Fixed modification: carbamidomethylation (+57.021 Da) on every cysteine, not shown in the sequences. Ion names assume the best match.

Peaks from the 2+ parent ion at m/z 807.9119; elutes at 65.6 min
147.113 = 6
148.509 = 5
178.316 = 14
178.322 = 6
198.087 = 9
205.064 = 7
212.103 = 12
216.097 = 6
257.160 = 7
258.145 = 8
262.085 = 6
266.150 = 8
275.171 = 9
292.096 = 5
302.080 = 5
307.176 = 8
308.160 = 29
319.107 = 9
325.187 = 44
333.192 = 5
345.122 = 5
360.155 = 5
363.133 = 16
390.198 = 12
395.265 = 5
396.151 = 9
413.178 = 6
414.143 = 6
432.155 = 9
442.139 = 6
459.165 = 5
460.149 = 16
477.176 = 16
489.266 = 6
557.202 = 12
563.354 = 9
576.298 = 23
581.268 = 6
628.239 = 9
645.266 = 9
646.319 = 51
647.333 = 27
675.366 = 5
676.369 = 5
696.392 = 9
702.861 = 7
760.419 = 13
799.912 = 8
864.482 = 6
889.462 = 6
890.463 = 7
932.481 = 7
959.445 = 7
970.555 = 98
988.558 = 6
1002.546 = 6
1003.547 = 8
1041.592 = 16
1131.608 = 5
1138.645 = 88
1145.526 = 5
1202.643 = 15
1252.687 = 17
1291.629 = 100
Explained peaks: 147.113 = y1 +K; 275.171 = y2 +Q; 390.198 = y3 +D; 489.266 = y4 +V; 576.298 = y5 +S; 647.333 = y6 +A; 760.419 = y7 +L; 970.555 = y9 +PL; 1041.592 = y10 +A; 1138.645 = y11 +P; 1252.687 = y12 +N; 216.097 = b3 +ASG; 363.133 = b4 +M[Oxidation]; 477.176 = b5 +N; 645.266 = b7 +PA; 257.160 = y2-H2O; 258.145 = y2-NH3; 198.087 = b3-H2O; 345.122 = b4-H2O; 413.178 = b5-CH4SO; 459.165 = b5-H2O; 460.149 = b5-NH3; 557.202 = b6-NH3; 581.268 = b7-CH4SO; 628.239 = b7-NH3; 205.064 = internal-GM[Oxidation]; 212.103 = internal-NP; 262.085 = internal-M[Oxidation]N; 266.150 = internal-PAP; 292.096 = internal-SGM[Oxidation]; 319.107 = internal-GM[Oxidation]N; 395.265 = internal-APLL; 563.354 = internal-PAPLLA
Ranking:
- ASGM[Oxidation]NPAPLLASVDQK - 0.99
Formula: C68H115N19O24S; Precursor error: +0.6 ppm; Order taken from the database: A1-G3, P8-L9

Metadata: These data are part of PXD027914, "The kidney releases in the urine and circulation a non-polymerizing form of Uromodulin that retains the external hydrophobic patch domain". Sample details: organism: Homo sapiens; method: Orbitrap Fusion Lumos, trypsin digest, EThcD. Proteolysis was carried out with trypsin. These are HCD spectra.